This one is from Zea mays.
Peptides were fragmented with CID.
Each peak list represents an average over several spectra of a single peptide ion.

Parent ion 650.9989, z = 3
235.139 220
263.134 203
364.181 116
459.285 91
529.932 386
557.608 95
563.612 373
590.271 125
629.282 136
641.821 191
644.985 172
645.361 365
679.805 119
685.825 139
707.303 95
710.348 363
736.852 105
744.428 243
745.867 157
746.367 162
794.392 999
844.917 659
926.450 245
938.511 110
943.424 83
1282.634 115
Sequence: VYTPAHSGAEGHVWQLAK
Confidence: almost certain, 99%
Mods: none | Explained intensity: 85% | Bond coverage: 10 of 17
Fragment ions:
794.39: y15 2+
844.92: y16 2+
529.93: y15 3+
563.61: y16 3+
645.36: y5
710.35: y13 2+
926.45: y17 2+
744.43: y6
235.14: a2
263.13: b2
641.82: y12 2+
644.99: p-H2O 3+
746.37: y14 2+ iso1
745.87: y14 2+
364.18: b3
1282.63: y12
938.51: y8
459.29: y4